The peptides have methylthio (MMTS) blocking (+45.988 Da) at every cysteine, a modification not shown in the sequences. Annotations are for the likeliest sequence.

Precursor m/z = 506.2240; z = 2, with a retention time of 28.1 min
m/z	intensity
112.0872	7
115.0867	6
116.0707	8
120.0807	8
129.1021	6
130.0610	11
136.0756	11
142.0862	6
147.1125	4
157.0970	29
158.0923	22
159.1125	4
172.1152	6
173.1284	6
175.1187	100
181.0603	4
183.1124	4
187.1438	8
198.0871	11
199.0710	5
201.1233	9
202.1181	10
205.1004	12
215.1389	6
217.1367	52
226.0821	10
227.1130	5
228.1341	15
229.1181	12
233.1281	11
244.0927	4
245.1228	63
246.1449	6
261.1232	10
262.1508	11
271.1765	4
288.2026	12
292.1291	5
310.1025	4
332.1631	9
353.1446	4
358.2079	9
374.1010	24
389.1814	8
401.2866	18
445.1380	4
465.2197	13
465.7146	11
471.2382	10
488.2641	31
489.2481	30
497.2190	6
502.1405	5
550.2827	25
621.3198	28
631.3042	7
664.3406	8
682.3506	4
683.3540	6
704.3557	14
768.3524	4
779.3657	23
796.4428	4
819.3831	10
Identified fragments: [(175.1187, "y(1)"), (621.3198, "y(5)"), (550.2827, "y(4)"), (374.1010, "b(3)-NH3"), (158.0923, "y(1)-NH3"), (401.2866, "y(3)"), (704.3557, "y(6)-CH4SO"), (288.2026, "y(2)"), (226.0821, "b(2)-H2O"), (819.3831, "y(7)-CH4SO"), (112.0872, "imm. R-NH3"), (497.2190, "precursor-H2O 2+"), (271.1765, "y(2)-NH3"), (244.0927, "b(2)"), (445.1380, "b(4)-NH3"), (768.3524, "y(6)")]
Matches:
  QDM(ox)ACLIR	firm
Mods: oxidation on M3
Mass error: -1.3 ppm
Share of listed intensity explained: 35%
Bonds covered: 6 of 7
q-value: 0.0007
Stretches of unproven order: Q1-D2

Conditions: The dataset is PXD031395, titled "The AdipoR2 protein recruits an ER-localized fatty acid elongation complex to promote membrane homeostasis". The study covers Caenorhabditis elegans and Homo sapiens. Sample details: strain: HEK293; material: cells; genotype: HA::AdipoR2 stable expression; extract: anti-HA immunoprecipitate; method: Q Exactive HF, HCD. Enzyme used for proteolysis: trypsin. Fragmentation used: HCD.